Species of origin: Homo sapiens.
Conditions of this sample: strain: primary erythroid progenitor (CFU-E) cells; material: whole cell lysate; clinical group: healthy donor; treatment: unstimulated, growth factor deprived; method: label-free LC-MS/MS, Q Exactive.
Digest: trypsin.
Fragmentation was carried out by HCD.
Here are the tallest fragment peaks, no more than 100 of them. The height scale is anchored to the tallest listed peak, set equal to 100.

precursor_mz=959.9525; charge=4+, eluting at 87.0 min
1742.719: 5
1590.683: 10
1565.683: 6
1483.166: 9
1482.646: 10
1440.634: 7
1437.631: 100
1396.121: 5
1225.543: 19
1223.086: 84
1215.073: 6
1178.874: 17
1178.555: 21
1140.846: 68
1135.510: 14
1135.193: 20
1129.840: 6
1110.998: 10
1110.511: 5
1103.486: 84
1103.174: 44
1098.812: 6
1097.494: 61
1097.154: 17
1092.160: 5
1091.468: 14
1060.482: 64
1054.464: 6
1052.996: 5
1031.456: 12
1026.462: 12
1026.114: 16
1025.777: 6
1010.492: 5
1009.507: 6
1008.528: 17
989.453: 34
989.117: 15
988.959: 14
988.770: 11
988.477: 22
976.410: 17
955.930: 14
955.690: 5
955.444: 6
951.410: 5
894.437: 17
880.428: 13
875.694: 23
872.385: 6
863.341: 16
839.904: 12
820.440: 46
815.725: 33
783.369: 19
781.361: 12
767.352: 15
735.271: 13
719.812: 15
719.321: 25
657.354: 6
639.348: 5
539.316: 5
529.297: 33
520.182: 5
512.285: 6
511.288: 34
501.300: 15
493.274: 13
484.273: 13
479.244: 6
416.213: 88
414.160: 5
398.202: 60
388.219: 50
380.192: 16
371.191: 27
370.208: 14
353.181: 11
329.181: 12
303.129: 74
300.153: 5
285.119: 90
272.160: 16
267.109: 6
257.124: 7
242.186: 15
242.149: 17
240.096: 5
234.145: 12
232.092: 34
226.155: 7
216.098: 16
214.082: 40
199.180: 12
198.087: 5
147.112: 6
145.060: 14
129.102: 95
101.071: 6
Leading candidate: SGSALLQSQSSTEDPKDEPAELKPDSEDLSSQSSASK with an M+1 precursor, 0.90
PTMs: none; Chemical formula: C156H255N43O69; Calculated mass: 3834.7767 Da; Intensity explained: 64%; Source protein: E3 ubiquitin-protein ligase BRE1A (RNF20, Q5VTR2); Stretches of unproven order: S1-G2, S10-D14, P15-K16, P19-E21, P24-D25, S26-D28, S30-Q32, S33-A35
Interpreted peaks:
- 101.071: Q immonium
- 129.102: y1-H2O
- 145.060: b2
- 147.112: y1
- 198.087: internal QS-H2O
- 214.082: b3-H2O
- 216.098: internal QS
- 226.155: internal PK
- 232.092: b3
- 234.145: y2
- 242.149: internal LQ
- 242.186: internal LK
- 272.160: internal SAL
- 285.119: b4-H2O
- 303.129: b4
- 329.181: internal LQS
- 388.219: a5
- 398.202: b5-H2O
- 416.213: b5
- 479.244: y5
- 501.300: a6
- 511.288: b6-H2O
- 529.297: b6
- 539.316: internal PAELK
- 639.348: b7-H2O
- 657.354: b7
- 719.321: y14 2+
- 781.361: y8
- 783.369: y15 2+
- 815.725: y23 3+
- 839.904: y16 2+
- 894.437: y9
- 955.444: parent-NH3 4+
- 955.690: parent-NH3 4+ isotope
- 988.477: y19 2+
- 988.770: y28 3+
- 1031.456: y29 3+
- 1052.996: y20 2+
- 1060.482: y30 3+
- 1103.174: y31 3+
- 1110.511: y21 2+
- 1140.846: y32 3+
- 1178.555: y33 3+
- 1223.086: y23 2+
- 1225.543: y12
- 1437.631: y14